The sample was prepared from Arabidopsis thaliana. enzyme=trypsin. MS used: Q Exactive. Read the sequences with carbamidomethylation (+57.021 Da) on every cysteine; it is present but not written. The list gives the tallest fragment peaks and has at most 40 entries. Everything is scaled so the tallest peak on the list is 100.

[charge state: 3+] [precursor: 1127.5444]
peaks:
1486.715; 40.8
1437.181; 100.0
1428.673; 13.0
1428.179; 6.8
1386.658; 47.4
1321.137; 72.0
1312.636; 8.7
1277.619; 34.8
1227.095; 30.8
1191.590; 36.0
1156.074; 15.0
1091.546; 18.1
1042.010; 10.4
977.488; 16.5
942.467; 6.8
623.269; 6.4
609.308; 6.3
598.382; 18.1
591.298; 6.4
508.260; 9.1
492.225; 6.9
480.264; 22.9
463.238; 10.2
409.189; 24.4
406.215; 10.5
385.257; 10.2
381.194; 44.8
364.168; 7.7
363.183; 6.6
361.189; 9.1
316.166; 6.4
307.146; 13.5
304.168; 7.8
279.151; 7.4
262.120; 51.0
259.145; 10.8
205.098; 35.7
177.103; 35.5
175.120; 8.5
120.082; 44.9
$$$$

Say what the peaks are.
175.120 → y1
385.257 → y3
598.382 → y5
977.488 → y17²⁺
1042.010 → y18²⁺
1091.546 → y19²⁺
1156.074 → y20²⁺
1191.590 → y21²⁺
1227.095 → y22²⁺
1277.619 → y23²⁺
1321.137 → y24²⁺
1386.658 → y25²⁺
1437.181 → y26²⁺
1486.715 → y27²⁺
205.098 → b2
262.120 → b3
409.189 → b4
508.260 → b5
609.308 → b6
1312.636 → y24-NH3²⁺
1428.179 → y26-H2O²⁺
1428.673 → y26-NH3²⁺
591.298 → b6-H2O
177.103 → a2
381.194 → a4
480.264 → a5
304.168 → int GFV
120.082 → imm F

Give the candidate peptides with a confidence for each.
GFGFVTMSTAAEVEAAAQQFNGYEFEGRPLR [99%]

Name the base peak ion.
m/z 1437.181, ion y26²⁺, the last 26 residues (TMSTAAEVEAAAQQFNGYEFEGRPLR), charge 2+.